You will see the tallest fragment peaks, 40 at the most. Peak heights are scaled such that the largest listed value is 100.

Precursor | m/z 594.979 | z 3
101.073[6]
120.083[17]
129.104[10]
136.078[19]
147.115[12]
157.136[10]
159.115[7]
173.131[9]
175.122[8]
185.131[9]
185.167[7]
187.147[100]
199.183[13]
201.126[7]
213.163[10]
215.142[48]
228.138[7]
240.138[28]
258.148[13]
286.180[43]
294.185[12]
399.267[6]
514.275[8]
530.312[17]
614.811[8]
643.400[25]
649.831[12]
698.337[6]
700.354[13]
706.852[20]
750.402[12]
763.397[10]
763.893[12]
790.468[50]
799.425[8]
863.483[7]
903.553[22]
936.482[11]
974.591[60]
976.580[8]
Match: GSLLNAYQHVWGYFK (almost certain, 99%)
Molecular formula: C86H119N21O21
Bonds covered: 9 of 14
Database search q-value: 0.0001
Source protein: DUF1722 domain-containing protein (CNY62_05120, A0A1D2LNU4)
Location: 61-75
Organism: Brochothrix thermosphacta
Measured neutral mass: 1781.915 Da
Peak labels:
- 101.073: immonium Q
- 120.083: immonium F
- 129.104: y1-H2O
- 136.078: immonium Y
- 147.115: y1
- 240.138: b3-H2O
- 258.148: b3
- 294.185: y2
- 514.275: y4
- 649.831: y10++
- 698.337: y11-NH3++
- 700.354: y5
- 706.852: y11++
- 763.397: y12++
- 763.893: y12++ isotope
- 799.425: y6
- 936.482: y7

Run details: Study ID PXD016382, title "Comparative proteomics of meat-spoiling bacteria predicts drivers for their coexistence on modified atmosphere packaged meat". Sample details: material: bacterial cells; medium: meat simulation medium; time: exponential growth phase. The proteins underwent trypsin digestion. The measurements used Q Exactive HF-X as the mass spectrometer and HCD for fragmentation.